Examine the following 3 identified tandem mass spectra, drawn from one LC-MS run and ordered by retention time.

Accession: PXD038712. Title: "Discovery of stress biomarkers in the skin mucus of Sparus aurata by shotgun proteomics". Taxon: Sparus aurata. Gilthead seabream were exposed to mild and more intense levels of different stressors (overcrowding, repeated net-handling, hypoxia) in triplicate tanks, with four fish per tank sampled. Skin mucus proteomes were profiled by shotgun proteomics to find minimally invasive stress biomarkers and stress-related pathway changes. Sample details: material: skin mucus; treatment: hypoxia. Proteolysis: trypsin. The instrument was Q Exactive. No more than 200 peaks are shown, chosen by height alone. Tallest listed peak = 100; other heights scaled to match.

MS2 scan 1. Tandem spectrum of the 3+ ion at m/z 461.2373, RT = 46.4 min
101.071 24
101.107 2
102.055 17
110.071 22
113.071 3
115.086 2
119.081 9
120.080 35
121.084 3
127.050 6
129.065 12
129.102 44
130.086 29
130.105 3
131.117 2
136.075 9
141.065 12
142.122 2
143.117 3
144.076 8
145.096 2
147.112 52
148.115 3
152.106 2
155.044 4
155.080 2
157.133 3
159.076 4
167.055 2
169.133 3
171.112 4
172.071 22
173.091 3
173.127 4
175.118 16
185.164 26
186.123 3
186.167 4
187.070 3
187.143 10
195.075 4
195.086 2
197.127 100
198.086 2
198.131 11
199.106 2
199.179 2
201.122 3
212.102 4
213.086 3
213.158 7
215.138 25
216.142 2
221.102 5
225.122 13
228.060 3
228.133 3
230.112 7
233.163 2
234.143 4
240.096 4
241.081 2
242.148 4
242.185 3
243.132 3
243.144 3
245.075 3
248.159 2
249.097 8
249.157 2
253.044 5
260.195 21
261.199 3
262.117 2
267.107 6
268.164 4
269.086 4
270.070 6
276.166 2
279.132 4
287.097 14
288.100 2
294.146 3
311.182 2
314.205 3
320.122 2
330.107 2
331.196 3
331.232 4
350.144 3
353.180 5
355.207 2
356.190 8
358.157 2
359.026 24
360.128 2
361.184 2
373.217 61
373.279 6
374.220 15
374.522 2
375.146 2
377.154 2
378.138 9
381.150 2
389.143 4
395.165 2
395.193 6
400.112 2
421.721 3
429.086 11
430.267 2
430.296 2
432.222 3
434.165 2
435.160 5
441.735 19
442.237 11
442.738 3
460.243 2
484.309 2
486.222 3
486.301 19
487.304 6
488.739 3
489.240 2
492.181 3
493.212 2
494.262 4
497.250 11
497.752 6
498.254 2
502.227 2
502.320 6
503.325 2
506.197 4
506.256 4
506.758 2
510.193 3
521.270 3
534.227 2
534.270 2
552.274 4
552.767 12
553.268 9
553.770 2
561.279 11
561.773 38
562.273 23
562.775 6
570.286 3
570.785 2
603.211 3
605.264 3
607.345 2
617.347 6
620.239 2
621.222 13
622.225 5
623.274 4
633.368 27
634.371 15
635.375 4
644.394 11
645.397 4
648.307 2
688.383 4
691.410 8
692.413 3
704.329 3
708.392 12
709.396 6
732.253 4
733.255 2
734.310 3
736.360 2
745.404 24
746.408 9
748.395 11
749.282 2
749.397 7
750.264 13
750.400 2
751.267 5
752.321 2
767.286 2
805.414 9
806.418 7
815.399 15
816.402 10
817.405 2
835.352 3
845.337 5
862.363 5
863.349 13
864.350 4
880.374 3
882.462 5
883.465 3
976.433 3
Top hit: ELQEHGADELLK
Certainty: 99%
Backbone bonds with an ion: 10 of 11 | Source protein: Arp2/3 complex 34 kDa subunit (ARPC2, A0A671WW86) | Residues whose order the peaks leave open: E1-L2
Ions assigned: immonium Q = 101.071, immonium K = 101.107, a1 = 102.055, immonium H = 110.071, y1-H2O = 129.102, y1-NH3 = 130.086, y1-H2O 13C = 130.105, y1 = 147.112, y1 13C = 148.115, y3++ = 187.143, a2 = 215.138, a2 13C = 216.142, b2-H2O = 225.122, y2-H2O = 242.185, b2 = 243.132, y2 = 260.195, y2 13C = 261.199, b3-H2O = 353.180, int. DEL = 358.157, y3 = 373.279, int. QEH-H2O = 377.154, int. HGAD = 381.150, int. QEH = 395.165, y8++ = 441.735, y8++ 13C = 442.237, y8++ 13C2 = 442.738, y4-H2O = 484.309, y9-H2O++ = 497.250, y9-H2O++ 13C = 497.752, y9-H2O++ 13C2 = 498.254, y4 = 502.320, y4 13C = 503.325, y9++ = 506.256, y9++ 13C = 506.758, y10-H2O++ = 561.279, y10-NH3++ = 561.773, y10-NH3++ 13C = 562.273, y10-NH3++ 13C2 = 562.775, y10++ = 570.286, y10++ 13C = 570.785, y5 = 617.347, y6 = 688.383, y7 = 745.404, y7 13C = 746.408, b8-H2O = 862.363, b8-NH3 = 863.349, b8-NH3 13C = 864.350, b8 = 880.374, y8 = 882.462, y8 13C = 883.465
Looks chimeric with: NGDFLPTR, charge 2, m/z 460.24; its peaks: b2 = 172.071, y1 = 175.118, y2 = 276.166, b3 = 287.097, y3 = 373.217, b4 = 434.165, y4 = 486.301, y5 = 633.368, y6 = 748.395, y7 = 805.414

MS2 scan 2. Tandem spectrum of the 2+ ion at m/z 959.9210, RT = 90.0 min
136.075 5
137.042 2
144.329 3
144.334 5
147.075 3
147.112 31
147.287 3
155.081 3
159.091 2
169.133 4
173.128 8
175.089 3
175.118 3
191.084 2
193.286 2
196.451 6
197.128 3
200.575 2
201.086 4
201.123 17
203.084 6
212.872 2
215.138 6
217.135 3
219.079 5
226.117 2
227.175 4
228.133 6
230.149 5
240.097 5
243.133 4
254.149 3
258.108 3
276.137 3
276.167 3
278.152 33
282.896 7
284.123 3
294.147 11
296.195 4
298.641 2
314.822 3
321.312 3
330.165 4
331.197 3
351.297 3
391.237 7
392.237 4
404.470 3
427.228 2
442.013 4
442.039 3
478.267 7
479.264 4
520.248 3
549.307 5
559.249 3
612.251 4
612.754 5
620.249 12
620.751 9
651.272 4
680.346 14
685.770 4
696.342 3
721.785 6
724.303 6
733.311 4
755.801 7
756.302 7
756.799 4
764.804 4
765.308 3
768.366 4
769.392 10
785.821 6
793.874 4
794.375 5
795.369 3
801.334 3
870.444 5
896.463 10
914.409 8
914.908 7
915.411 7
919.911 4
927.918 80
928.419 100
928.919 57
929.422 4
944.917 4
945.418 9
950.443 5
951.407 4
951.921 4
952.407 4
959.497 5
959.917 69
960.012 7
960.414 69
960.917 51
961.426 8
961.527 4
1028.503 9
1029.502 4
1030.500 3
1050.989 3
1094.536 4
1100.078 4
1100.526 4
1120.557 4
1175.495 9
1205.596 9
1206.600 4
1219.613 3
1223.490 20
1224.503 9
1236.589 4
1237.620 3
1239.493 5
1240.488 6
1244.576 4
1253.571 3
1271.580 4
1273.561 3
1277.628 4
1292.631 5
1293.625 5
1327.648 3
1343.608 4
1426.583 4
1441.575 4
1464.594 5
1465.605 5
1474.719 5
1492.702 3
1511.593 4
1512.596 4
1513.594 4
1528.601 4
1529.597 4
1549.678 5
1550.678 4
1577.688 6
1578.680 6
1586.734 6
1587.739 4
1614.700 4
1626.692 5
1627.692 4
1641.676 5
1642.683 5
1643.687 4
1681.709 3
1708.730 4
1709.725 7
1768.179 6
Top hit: M[Oxidation]AEQAERYEDMASLMK
Certainty: 90%
Backbone bonds with an ion: 8 of 15 | Source protein: 14-3-3 domain-containing protein (ywhaz, A0A671TNW1) | Residues whose order the peaks leave open: M1-A2, E3-E9
Ions assigned: immonium Y = 136.075, y1 = 147.112, b2-CH4SO = 155.081, a2 = 191.084, b2 = 219.079, y2 = 278.152, b3-CH4SO = 284.123, y3 = 391.237, y3 13C = 392.237, y4 = 478.267, int. AERY = 520.248, y5 = 549.307, b10++ = 620.249, b10++ 13C = 620.751, y6 = 680.346, b11++ = 685.770, b13-H2O++ = 755.801, b13-H2O++ 13C = 756.302, b13-H2O++ 13C2 = 756.799, b13++ = 764.804, b13++ 13C = 765.308, b7-CH4SO = 768.366, y7 = 795.369, prec-CH4SO++ = 927.918, prec-CH4SO++ 13C = 928.419, prec-CH4SO++ 13C2 = 928.919, prec-CH4SO++ 13C3 = 929.422, prec-NH3++ = 951.407, prec++ = 959.917, prec++ 13C = 960.414, prec++ 13C2 = 960.917, prec++ 13C3 = 961.426, b10-CH4SO = 1175.495, b10 = 1239.493, b10 13C = 1240.488, b12 = 1441.575, b13-CH4SO = 1464.594, b13-CH4SO 13C = 1465.605, b13 = 1528.601, b13 13C = 1529.597, b14-CH4SO = 1577.688, b14-CH4SO 13C = 1578.680, b14 = 1641.676, b14 13C = 1642.683, b14 13C2 = 1643.687, b15-CH4SO = 1708.730, b15-CH4SO 13C = 1709.725
Looks chimeric with: SSGLTFNLETTPSGPQQR, charge 2, m/z 960.48; its peaks: y1 = 175.118, y7 = 769.392, y8 = 870.444, y10 = 1100.526, y12 = 1327.648, y13 = 1474.719

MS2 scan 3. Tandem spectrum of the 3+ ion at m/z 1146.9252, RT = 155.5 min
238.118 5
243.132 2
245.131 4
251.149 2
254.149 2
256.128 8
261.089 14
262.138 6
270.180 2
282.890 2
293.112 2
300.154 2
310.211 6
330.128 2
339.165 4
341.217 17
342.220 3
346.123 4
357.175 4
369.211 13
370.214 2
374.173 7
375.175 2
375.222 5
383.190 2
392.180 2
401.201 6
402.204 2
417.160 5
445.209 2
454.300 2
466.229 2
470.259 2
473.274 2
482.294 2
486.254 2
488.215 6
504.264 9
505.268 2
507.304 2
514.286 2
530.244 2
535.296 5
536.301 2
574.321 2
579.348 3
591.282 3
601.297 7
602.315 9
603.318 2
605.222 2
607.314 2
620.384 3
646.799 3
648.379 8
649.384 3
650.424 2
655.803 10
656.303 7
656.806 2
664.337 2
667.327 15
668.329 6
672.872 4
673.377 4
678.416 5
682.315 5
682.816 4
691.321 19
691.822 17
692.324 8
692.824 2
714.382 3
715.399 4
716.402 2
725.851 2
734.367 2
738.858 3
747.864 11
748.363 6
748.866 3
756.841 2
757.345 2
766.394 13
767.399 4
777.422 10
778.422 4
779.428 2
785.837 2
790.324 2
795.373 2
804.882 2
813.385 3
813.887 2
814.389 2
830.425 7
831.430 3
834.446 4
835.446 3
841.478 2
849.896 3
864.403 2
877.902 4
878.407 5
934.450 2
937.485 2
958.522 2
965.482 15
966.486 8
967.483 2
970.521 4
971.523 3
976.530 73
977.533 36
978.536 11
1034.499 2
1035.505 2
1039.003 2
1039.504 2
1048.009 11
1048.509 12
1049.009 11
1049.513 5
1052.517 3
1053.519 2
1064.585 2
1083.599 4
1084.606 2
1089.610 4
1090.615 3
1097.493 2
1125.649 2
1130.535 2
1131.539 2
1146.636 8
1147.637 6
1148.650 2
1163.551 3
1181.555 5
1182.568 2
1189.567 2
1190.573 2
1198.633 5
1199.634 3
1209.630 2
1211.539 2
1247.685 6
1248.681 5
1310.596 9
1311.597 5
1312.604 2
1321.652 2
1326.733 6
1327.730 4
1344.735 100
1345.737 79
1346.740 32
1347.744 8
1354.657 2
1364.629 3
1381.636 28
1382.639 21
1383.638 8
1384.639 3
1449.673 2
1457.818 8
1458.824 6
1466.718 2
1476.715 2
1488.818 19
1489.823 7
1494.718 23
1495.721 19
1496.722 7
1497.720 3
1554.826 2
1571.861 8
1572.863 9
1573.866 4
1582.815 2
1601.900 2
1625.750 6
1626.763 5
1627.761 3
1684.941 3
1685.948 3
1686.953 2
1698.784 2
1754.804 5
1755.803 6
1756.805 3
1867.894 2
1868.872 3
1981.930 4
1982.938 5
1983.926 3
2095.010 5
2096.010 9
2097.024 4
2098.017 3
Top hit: GIVKHLEGMSEEAIMELNLPTGIPIVYELDK
Certainty: 90%
Backbone bonds with an ion: 13 of 30 | Source protein: Phosphoglycerate mutase (pgam1b, A0A671TEY4) | Residues whose order the peaks leave open: G1-V3, K4-E16, T21-G22, P24-I25, D30-K31
Ions assigned: int. PTG-H2O = 238.118, int. PTG = 256.128, y2 = 262.138, b3 = 270.180, int. LEG = 300.154, int. PIV = 310.211, int. EEA = 330.128, int. ELN-H2O = 339.165, int. LNL = 341.217, int. LNL 13C = 342.220, int. SEE = 346.123, int. ELN = 357.175, int. LPTG = 369.211, int. LPTG 13C = 370.214, int. IME = 374.173, int. IME 13C = 375.175, y3 = 375.222, int. VYE = 392.180, int. SEEA = 417.160, int. EAIM = 445.209, int. ELNL = 470.259, int. PIVY = 473.274, y4-H2O = 486.254, int. MELN = 488.215, y4 = 504.264, y4 13C = 505.268, int. PTGIPI = 579.348, int. PIVYE = 602.315, int. PIVYE 13C = 603.318, y5 = 667.327, y5 13C = 668.329, y12++ = 672.872, y12++ 13C = 673.377, int. PIVYEL = 715.399, int. PIVYEL 13C = 716.402, y6 = 766.394, y6 13C = 767.399, y14-H2O++ = 777.422, b15-NH3++ = 804.882, y8-H2O = 958.522, y8 = 976.530, y8 13C = 977.533, y8 13C2 = 978.536, b19-NH3++ = 1039.504, y9 = 1089.610, y9 13C = 1090.615, y11 = 1247.685, y11 13C = 1248.681, y12-H2O = 1326.733, y12-H2O 13C = 1327.730, y12 = 1344.735, y12 13C = 1345.737, y12 13C2 = 1346.740, y12 13C3 = 1347.744, y13 = 1457.818, y13 13C = 1458.824, y14-NH3 = 1554.826, y14 = 1571.861, y14 13C = 1572.863, y14 13C2 = 1573.866, y15 = 1684.941, y15 13C = 1685.948, y15 13C2 = 1686.953